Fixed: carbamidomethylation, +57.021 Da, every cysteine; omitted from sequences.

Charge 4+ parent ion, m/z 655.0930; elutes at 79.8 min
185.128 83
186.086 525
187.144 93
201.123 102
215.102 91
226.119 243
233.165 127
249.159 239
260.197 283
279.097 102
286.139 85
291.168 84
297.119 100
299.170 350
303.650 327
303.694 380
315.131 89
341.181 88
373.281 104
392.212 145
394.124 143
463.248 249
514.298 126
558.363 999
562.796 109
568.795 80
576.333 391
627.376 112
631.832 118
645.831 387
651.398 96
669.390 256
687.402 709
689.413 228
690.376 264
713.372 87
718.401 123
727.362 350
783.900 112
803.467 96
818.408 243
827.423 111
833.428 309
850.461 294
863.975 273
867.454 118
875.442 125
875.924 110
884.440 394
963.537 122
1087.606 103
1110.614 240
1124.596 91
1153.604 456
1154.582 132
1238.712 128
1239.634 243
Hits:
- GPLRLNTDNTAHYISNYEGQLLK, probability 0.90
Mods: none | Theoretical neutral mass: 2616.3296 Da | Cleavages seen: 12 of 22 | Taxon: Streptococcus mutans | Precursor neutral mass: 2616.343 Da | Order not shown by the fragments: G1-N6, T7-D8, N9-A11, G19-Q20, L22-K23
Ion assignments:
internal-GQ 186.086
y3++ 187.144
internal-IS 201.123
y2 260.197
internal-EGQ-H2O 297.119
internal-GQL 299.170
internal-EGQ 315.131
y3 373.281
y5 558.363
b11-NH3++ 568.795
b12++ 645.831
b6 651.398
y6-H2O 669.390
y6 687.402
b13++ 727.362
b14++ 783.900
b15-H2O++ 818.408
b15++ 827.423
y7-NH3 833.428
y7 850.461
b8 867.454
b16-H2O++ 875.442
y15++ 875.924
b16++ 884.440
b11 1153.604

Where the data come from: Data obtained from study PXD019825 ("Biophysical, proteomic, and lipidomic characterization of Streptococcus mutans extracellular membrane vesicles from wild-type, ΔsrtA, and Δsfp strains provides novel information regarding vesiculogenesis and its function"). Material from Streptococcus mutans serotype C was analysed. Proteolysis: trypsin. Recorded on Q Exactive HF.